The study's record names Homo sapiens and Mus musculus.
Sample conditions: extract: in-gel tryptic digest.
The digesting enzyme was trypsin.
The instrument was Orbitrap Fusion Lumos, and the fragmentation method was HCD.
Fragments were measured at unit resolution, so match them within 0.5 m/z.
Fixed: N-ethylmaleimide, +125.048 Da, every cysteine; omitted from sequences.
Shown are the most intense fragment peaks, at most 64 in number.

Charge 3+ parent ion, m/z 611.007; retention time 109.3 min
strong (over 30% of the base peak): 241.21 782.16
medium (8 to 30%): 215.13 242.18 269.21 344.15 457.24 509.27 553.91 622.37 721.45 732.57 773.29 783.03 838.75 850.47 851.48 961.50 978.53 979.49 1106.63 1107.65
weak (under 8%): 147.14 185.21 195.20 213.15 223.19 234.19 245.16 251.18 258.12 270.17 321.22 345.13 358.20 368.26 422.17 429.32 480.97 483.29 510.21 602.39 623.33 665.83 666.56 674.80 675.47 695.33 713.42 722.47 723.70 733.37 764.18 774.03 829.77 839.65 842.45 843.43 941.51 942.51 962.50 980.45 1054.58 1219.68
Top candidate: (+42.01)-IIVDELKQEVISTSSK (favoured, 80%) / something else (outside chance, 20%)
Labelled peaks:
| m/z | ion |
|---|---|
| 147.14 | y1 |
| 234.19 | y2 |
| 321.22 | y3 |
| 422.17 | y4 |
| 509.27 | y5 |
| 622.37 | y6 |
| 721.45 | y7 |
| 850.47 | y8 |
| 978.53 | y9 |
| 1106.63 | y10 |
| 553.91 | y10++ |
| 1219.68 | y11 |
| 674.80 | y12++ |
| 732.57 | y13++ |
| 782.16 | y14++ |
| 838.75 | y15++ |
| 269.21 | b2 |
| 368.26 | b3 |
| 483.29 | b4 |
| 961.50 | y9-NH3 |
| 251.18 | b2-H2O |
| 241.21 | a2 |
| 510.21 | y5 isotope |
| 623.33 | y6 isotope |
| 722.47 | y7 isotope |
| 851.48 | y8 isotope |
| 962.50 | y9-NH3 isotope |
| 979.49 | y9 isotope |
| 1107.65 | y10 isotope |